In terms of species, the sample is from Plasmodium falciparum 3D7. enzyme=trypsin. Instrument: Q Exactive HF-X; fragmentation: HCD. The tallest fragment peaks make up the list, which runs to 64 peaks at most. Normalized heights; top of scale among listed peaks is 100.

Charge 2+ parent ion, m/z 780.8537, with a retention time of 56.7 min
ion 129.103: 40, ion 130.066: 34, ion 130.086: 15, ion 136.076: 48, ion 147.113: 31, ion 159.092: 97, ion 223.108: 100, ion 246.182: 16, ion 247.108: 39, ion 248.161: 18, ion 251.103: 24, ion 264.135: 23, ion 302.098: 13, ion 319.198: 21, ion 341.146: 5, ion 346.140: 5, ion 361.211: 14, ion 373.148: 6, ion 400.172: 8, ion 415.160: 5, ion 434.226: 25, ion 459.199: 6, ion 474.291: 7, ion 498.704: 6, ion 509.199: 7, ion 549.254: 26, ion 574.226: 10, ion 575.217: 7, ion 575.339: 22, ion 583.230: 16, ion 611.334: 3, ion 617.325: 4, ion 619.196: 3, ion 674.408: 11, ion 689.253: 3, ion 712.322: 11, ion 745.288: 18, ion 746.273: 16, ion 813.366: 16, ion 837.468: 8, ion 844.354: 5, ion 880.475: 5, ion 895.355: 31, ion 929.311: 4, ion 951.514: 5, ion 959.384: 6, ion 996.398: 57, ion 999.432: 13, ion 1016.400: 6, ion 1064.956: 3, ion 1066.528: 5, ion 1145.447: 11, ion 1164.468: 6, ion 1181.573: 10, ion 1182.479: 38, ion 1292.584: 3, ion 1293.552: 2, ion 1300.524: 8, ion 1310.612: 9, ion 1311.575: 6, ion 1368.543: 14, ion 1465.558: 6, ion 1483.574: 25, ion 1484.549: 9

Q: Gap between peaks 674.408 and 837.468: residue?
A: Spacing 163.060 -> tyrosine (Y), residue mass 163.063.

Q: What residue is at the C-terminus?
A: Lysine, i.e. K.

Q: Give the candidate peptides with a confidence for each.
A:
1. SYEDDNYVTIDVK 0.99

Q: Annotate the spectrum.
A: y1 147.113 | y2 246.182 | y3 361.211 | y4 474.291 | y5 575.339 | y6 674.408 | y7 837.468 | y8 951.514 | y9 1066.528 | y10 1181.573 | y11 1310.612 | b2 251.103 | y1-H2O 129.103 | y1-NH3 130.086 | y11-H2O 1292.584 | b10-H2O 1182.479 | a2 223.108 | imm Y 136.076

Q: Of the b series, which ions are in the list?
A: b2.

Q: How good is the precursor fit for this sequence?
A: That is an error of -4.0 ppm, since the calculated m/z is 780.8568.

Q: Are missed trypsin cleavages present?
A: Missed cleavages: none.

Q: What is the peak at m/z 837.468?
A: You are looking at y7 at m/z 837.468, which corresponds to the last 7 residues (YVTIDVK), charge 1+.